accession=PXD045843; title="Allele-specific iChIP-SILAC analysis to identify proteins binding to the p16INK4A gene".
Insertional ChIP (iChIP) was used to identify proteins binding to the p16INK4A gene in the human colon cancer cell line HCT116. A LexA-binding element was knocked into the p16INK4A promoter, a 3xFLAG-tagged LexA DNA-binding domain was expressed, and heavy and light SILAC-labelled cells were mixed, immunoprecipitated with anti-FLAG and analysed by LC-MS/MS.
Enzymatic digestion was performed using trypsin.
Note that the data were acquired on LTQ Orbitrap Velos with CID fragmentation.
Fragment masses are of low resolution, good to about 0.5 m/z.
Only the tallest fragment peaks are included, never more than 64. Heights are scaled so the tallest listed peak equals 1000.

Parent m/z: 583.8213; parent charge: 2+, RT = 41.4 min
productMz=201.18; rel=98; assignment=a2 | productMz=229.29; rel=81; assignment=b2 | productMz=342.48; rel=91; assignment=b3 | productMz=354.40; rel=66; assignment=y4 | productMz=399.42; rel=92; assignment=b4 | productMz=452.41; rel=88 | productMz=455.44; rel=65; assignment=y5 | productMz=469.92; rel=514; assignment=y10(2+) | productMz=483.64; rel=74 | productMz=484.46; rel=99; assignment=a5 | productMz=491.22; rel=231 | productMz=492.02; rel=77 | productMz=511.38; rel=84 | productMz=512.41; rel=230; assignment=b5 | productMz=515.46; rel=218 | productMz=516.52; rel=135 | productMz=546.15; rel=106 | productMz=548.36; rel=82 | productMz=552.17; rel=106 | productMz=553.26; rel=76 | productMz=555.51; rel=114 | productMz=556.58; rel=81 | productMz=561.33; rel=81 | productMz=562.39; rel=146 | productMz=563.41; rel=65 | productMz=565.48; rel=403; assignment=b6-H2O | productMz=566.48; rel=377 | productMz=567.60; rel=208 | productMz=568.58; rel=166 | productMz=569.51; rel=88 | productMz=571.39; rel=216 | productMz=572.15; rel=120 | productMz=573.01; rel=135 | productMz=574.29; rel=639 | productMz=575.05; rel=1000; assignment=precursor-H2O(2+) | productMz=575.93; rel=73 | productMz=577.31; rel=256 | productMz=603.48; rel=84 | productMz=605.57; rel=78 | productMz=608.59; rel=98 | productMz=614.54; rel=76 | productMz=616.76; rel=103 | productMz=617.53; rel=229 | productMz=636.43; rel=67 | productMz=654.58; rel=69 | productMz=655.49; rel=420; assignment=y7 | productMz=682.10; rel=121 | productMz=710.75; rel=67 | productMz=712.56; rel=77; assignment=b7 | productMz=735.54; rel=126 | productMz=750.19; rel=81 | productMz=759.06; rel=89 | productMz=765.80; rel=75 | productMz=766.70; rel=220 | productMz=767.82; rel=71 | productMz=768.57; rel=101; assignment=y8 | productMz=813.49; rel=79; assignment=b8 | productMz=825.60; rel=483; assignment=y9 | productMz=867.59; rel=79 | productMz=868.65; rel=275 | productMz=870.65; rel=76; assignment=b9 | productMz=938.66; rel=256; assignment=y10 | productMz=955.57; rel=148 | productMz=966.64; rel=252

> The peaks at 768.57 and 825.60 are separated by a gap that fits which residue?
The observed gap, 57.03, agrees with the residue mass of glycine (G), 57.02.

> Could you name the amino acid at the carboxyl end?
That is lysine (K).

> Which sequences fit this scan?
{"DIIGLAETGSGK[+6.0201]": "99%"}